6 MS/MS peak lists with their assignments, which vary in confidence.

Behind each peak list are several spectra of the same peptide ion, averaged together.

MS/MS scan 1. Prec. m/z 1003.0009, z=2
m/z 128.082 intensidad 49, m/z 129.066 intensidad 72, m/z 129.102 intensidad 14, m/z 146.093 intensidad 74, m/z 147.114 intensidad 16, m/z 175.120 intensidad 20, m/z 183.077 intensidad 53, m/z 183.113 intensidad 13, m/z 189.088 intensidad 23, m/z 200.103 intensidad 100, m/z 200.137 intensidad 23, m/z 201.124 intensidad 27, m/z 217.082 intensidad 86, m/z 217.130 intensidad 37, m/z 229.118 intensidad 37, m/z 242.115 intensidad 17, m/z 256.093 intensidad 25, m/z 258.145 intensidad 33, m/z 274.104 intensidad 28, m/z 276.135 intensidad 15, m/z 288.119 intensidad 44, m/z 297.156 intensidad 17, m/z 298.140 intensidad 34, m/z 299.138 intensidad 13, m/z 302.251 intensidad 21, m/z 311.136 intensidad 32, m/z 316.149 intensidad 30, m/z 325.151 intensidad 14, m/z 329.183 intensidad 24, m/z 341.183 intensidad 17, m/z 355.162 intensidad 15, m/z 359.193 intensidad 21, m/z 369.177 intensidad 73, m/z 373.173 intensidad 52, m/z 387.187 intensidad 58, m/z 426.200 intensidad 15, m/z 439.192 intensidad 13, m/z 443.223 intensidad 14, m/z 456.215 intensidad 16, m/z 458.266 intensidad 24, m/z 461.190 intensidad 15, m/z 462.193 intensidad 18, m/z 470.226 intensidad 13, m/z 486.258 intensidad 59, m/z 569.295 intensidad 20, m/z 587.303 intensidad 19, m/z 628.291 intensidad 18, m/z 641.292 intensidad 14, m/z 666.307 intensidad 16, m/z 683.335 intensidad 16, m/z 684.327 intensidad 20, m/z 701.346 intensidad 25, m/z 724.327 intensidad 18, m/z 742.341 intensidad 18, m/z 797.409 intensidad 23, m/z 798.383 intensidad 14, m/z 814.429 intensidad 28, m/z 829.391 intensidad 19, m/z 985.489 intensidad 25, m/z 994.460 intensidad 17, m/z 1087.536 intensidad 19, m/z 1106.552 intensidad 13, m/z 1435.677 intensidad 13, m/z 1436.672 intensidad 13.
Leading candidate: SAIANLNNTTTNLSEAQSR
Estimated confidence: 0.60
Identified fragments: 175.120 y_1, 373.173 y_3-NH3, 443.223 y_4-H2O, 798.383 b_8, 994.460 precursor-NH3^2+, 1106.552 y_10, 1435.677 y_13, 1436.672 y_13 13C

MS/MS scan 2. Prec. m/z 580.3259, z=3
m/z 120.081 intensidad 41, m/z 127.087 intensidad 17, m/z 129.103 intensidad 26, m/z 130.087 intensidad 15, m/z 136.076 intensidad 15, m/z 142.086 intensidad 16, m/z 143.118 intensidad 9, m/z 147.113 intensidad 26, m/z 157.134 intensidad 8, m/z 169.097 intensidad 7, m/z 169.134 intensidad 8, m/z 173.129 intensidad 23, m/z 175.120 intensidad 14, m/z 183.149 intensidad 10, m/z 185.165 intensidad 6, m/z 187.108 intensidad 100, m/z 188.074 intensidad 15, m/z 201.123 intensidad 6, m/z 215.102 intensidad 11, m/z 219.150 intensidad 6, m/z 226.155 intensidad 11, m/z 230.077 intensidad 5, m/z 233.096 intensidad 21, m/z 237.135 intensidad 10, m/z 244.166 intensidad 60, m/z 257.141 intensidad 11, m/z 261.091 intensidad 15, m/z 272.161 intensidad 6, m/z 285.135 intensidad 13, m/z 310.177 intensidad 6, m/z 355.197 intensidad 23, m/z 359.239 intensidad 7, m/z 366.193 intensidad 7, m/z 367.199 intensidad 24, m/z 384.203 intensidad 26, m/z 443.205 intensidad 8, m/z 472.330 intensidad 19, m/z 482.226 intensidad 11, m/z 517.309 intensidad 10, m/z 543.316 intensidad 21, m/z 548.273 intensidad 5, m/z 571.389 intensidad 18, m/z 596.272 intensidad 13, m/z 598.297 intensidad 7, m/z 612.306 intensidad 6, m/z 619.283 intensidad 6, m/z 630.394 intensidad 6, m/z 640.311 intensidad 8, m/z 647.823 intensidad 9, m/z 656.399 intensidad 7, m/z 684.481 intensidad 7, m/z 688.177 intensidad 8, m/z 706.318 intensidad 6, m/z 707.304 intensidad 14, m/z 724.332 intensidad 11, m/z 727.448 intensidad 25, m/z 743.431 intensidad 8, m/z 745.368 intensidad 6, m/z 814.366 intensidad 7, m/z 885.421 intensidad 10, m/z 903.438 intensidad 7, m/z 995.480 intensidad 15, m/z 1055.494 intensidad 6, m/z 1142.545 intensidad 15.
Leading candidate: SISGHSMGGLGALVLALR
Estimated confidence: 0.65
Next best: SIAGHSM[Oxidation]GGLGALVLALR - 0.25
Identified fragments under the best match: 173.129 a_2, 175.120 y_1, 201.123 b_2, 285.135 b_6^2+, 359.239 y_3, 472.330 y_4, 482.226 b_5, 571.389 y_5, 684.481 y_6, 814.366 b_9, 1055.494 b_12

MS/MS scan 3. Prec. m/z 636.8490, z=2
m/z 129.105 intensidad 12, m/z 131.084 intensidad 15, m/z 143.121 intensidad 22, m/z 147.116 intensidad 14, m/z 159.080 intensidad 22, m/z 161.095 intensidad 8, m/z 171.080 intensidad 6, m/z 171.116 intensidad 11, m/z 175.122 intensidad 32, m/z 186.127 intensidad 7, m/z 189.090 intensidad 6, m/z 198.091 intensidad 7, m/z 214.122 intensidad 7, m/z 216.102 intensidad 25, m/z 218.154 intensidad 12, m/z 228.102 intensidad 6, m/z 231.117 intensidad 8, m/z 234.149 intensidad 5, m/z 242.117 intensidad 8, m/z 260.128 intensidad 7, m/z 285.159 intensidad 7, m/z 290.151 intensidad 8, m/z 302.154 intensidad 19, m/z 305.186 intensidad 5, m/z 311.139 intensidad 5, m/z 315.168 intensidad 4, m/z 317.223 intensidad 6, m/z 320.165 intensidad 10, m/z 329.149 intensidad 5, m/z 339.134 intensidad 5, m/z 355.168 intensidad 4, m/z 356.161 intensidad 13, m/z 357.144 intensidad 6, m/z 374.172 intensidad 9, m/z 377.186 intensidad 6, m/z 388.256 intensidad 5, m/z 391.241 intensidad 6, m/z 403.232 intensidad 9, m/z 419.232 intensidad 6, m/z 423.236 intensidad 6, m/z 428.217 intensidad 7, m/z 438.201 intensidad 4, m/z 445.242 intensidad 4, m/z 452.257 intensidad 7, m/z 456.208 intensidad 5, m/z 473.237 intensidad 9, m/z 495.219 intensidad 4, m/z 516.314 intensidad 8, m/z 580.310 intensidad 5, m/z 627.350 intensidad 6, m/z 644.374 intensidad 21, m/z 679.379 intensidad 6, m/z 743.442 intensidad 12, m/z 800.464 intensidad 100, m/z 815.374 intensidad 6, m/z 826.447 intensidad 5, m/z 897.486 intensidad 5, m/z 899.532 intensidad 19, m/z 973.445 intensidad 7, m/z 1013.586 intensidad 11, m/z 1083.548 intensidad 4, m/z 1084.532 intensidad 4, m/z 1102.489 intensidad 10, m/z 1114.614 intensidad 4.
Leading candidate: SATNVGVQILDR
Estimated confidence: 0.99
Matched intensity: 59%; Backbone bonds with an ion: 10 of 11
Identified fragments: 131.084 a_2, 159.080 b_2, 175.122 y_1, 186.127 internal NV-CO, 198.091 internal TN-H2O, 214.122 internal NV, 216.102 internal TN, 242.117 b_3-H2O, 260.128 b_3, 285.159 internal GVQ, 290.151 y_2, 315.168 internal TNV, 356.161 b_4-H2O, 357.144 b_4-NH3, 374.172 b_4, 403.232 y_3, 445.242 a_5, 456.208 b_5-NH3, 473.237 b_5, 516.314 y_4, 627.350 y_5-NH3, 644.374 y_5, 743.442 y_6, 800.464 y_7, 899.532 y_8, 1013.586 y_9, 1114.614 y_10

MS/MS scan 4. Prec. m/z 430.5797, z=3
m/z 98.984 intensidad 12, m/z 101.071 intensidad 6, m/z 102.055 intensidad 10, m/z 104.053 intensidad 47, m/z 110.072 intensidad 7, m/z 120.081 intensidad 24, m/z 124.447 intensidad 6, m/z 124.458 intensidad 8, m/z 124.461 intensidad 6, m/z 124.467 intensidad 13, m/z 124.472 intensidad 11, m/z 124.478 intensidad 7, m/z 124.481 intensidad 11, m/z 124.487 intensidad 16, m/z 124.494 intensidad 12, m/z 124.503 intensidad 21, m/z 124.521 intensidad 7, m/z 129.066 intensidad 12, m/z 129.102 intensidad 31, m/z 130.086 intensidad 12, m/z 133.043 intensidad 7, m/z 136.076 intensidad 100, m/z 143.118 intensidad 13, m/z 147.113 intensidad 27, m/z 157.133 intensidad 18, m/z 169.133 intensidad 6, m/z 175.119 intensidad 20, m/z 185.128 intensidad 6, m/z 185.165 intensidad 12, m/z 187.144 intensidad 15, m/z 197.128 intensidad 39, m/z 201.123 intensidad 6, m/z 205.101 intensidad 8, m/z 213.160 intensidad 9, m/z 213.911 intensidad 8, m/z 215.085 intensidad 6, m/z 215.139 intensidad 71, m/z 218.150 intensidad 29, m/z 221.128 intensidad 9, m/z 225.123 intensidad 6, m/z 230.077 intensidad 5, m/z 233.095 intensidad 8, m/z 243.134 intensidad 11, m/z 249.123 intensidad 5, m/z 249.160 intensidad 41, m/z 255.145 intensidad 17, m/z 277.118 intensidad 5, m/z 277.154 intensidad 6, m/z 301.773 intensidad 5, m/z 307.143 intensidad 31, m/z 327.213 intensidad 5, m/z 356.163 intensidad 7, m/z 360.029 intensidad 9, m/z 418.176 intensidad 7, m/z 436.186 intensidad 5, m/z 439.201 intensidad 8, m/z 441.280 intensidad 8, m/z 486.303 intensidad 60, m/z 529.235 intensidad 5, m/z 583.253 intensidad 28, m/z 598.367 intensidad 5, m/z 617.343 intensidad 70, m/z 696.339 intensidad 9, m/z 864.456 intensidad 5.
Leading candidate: RVALTGLTMAEK
Estimated confidence: 0.90
Matched intensity: 15%; Backbone bonds with an ion: 3 of 11
Identified fragments: 102.055 imm E, 104.053 imm M, 120.081 b_2-NH3^2+, 129.102 y_1-H2O, 130.086 y_1-NH3, 147.113 y_1, 327.213 b_3, 598.367 b_6

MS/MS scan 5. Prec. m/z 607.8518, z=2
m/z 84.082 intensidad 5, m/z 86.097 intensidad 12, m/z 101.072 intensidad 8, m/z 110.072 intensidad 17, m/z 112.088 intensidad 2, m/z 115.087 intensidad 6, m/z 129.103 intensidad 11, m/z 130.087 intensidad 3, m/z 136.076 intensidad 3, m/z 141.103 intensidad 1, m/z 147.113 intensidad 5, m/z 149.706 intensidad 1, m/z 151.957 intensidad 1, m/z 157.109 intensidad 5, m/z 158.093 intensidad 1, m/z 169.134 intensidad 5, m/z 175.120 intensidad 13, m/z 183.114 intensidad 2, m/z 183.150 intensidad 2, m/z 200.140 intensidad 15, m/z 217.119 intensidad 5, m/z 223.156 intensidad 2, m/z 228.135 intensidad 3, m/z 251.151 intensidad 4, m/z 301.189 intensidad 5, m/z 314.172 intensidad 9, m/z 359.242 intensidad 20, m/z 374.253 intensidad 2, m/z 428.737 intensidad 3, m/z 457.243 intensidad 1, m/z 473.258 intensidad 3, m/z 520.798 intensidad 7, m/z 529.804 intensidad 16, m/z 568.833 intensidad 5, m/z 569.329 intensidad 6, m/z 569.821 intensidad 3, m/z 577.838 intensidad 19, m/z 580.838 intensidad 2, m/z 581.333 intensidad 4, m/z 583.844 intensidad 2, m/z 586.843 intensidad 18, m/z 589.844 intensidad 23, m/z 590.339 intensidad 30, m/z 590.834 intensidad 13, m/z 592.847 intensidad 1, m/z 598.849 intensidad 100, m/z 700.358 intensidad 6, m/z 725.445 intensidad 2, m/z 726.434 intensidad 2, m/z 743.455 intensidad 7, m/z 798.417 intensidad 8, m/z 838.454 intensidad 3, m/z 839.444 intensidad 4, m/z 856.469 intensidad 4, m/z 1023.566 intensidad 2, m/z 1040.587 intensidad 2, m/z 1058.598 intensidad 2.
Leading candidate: RLSDRLDAIR
Estimated confidence: 0.99
Matched intensity: 45%; Backbone bonds with an ion: 5 of 9
Identified fragments: 86.097 imm L/I, 112.088 imm R-NH3, 157.109 y_1-H2O, 158.093 y_1-NH3, 175.120 y_1, 359.242 y_3, 428.737 b_7^2+, 457.243 y_4-NH3, 473.258 y_8^2+, 520.798 b_9^2+, 529.804 y_9^2+, 598.849 precursor-H2O^2+, 725.445 y_6-H2O, 726.434 y_6-NH3, 743.455 y_6, 838.454 b_7-H2O, 839.444 b_7-NH3, 856.469 b_7, 1023.566 b_9-NH3, 1040.587 b_9, 1058.598 y_9

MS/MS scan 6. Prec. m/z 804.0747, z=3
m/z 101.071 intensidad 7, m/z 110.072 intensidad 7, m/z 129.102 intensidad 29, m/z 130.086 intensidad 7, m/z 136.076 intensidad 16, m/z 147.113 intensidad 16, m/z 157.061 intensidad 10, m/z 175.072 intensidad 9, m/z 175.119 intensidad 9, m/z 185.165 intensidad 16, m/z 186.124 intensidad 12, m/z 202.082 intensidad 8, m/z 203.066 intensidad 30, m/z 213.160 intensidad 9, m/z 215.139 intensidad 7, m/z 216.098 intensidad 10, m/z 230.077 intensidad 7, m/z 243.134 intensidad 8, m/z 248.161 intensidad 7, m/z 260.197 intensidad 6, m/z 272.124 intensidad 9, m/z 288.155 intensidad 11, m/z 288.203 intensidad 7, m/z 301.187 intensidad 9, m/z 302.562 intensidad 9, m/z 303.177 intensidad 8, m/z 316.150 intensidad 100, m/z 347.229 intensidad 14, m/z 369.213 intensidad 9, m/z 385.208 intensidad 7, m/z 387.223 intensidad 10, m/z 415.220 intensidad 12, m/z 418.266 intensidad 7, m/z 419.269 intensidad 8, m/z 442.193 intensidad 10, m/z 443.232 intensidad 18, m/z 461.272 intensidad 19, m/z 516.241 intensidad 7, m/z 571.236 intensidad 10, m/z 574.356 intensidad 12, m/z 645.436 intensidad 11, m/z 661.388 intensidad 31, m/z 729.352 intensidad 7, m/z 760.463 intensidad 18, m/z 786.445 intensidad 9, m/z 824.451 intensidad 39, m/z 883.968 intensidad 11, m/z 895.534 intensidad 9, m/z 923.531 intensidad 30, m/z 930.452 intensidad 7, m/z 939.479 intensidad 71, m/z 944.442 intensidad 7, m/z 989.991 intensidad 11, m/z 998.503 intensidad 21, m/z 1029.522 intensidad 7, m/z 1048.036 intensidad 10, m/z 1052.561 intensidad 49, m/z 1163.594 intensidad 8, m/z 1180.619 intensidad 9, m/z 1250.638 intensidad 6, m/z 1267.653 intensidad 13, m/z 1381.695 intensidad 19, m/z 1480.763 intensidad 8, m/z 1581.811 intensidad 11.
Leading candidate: SDLVNDGKTVNSQLDYSLNSLK
Estimated confidence: 0.99
Matched intensity: 74%; Backbone bonds with an ion: 18 of 21
Identified fragments: 101.071 imm Q, 129.102 y_1-H2O, 130.086 y_1-NH3, 136.076 imm Y, 147.113 y_1, 175.072 a_2, 185.165 internal LV-CO, 186.124 internal GK, 202.082 internal NS, 203.066 b_2, 213.160 internal LV, 216.098 internal SQ, 230.077 internal ND, 260.197 y_2, 288.155 a_3, 316.150 b_3, 347.229 y_3, 387.223 a_4, 415.220 b_4, 443.232 internal NSQL, 461.272 y_4, 574.356 y_5, 661.388 y_6, 824.451 y_7, 883.968 y_16^2+, 930.452 b_9, 939.479 y_8, 989.991 y_18-NH3^2+, 998.503 y_18^2+, 1029.522 b_10, 1048.036 y_19^2+, 1052.561 y_9, 1163.594 y_10-NH3, 1180.619 y_10, 1267.653 y_11, 1381.695 y_12, 1480.763 y_13, 1581.811 y_14

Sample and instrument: Species sampled: Escherichia coli. Spectra were acquired by HCD fragmentation.